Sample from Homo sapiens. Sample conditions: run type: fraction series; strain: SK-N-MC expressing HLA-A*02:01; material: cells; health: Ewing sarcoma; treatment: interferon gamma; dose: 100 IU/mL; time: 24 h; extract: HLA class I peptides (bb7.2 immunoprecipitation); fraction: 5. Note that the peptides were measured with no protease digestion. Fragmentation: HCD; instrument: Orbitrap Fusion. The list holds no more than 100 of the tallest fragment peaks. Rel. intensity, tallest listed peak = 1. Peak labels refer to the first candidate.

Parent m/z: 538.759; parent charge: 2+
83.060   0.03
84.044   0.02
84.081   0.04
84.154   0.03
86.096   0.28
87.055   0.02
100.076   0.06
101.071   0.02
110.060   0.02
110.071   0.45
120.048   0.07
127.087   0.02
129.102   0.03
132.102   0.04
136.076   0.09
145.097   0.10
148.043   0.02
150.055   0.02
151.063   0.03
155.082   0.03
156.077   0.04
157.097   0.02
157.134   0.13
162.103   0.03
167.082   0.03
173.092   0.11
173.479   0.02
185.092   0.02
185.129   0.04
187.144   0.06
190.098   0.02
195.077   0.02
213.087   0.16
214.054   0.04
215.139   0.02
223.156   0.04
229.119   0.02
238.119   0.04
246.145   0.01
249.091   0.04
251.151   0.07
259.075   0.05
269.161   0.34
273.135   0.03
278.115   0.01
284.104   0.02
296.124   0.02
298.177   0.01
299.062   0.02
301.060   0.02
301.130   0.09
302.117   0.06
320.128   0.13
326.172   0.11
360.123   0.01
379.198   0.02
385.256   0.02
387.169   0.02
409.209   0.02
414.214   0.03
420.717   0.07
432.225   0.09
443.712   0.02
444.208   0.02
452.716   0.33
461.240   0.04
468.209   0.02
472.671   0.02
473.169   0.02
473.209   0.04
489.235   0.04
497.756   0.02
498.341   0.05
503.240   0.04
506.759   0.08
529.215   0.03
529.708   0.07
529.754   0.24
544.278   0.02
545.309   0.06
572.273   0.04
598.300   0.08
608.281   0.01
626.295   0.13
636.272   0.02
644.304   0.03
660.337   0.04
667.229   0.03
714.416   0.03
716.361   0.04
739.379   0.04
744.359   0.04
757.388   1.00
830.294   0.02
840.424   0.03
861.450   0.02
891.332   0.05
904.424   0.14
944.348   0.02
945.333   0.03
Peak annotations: y1 +L (132.102), y2 +H (269.161), y3 +Y (432.225), y4 +L (545.309), y5 +D (660.337), y6 +P (757.388), y6++ (379.198), y7 +M(ox) (904.424), y7++ (452.716), y8++ +T (503.240), b2 +AT (173.092), b3 +M(ox) (320.128), b8++ (473.209), y2-H2O (251.151), y3-H2O (414.214), y6-H2O (739.379), y7-CH4SO (840.424), y7-CH4SO++ (420.717), y7-H2O++ (443.712), b2-H2O (155.082), b3-H2O (302.117), b5-CH4SO (468.209), b7-CH4SO (744.359), a2 (145.097), p-CH4SO++ (506.759), p-H2O++ (529.754), int(PD-CO) (185.092), int(PD) (213.087), int(DL) (229.119), int(TM(ox)) (249.091), int(YH-CO) (273.135), int(YH) (301.130), int(PDL) (326.172), int(M(ox)PD) (360.123), int(PDLY) (489.235), int(PDLYH) (626.295), imm(L/I) (86.096), imm(H) (110.071), imm(Y) (136.076)
Likeliest peptide: ATM(ox)PDLYHL - 99%
Molecular formula: C48H73N11O15S; Theoretical neutral mass: 1075.5008 Da; Share of listed intensity explained: 71%; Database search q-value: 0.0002; Source protein: Beta-catenin-like protein 1 (CTNNBL1, Q8WYA6); Organism: Homo sapiens; Observed mass: 1075.503 Da; Order taken from the database: none